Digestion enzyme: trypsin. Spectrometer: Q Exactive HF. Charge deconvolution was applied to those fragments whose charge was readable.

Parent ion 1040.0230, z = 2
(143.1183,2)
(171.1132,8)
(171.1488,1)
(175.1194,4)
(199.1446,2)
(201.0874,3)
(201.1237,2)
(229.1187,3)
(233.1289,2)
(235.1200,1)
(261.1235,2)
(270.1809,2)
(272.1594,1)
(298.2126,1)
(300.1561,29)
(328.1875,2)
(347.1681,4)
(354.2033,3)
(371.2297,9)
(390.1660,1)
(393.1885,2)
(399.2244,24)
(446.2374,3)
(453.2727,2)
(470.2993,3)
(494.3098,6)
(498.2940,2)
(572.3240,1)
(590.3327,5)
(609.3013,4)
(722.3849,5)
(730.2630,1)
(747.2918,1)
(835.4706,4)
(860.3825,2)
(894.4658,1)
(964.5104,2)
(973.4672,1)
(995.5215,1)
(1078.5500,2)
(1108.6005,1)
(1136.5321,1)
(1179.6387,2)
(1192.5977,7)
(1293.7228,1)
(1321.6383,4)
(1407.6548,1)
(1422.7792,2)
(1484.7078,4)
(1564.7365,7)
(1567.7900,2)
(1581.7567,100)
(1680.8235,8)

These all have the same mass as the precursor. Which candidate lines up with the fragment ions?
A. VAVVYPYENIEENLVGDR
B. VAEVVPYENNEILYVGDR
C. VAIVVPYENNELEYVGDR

The answer is VAEVVPYENNEILYVGDR, option B. b and y ions matched to peaks: 5 for A, 17 for B and 5 for C.

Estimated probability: 99%
Annotated peaks: 143.1183 is a2, 171.1132 is b2, 171.1488 is internal VV-CO, 175.1194 is y1, 199.1446 is internal VV, 201.0874 is internal AE, 201.1237 is internal EV-CO, 229.1187 is internal EV, 233.1289 is internal PY-CO, 261.1235 is internal PY, 272.1594 is a3, 300.1561 is b3, 328.1875 is internal EVV, 347.1681 is y3, 371.2297 is a4, 390.1660 is internal PYE, 399.2244 is b4, 446.2374 is y4, 470.2993 is a5, 498.2940 is b5, 609.3013 is y5, 722.3849 is y6, 747.2918 is internal PYENNE, 835.4706 is y7, 964.5104 is y8, 1078.5500 is y9, 1192.5977 is y10, 1321.6383 is y11, 1484.7078 is y12, 1564.7365 is y13-NH3, 1581.7567 is y13, 1680.8235 is y14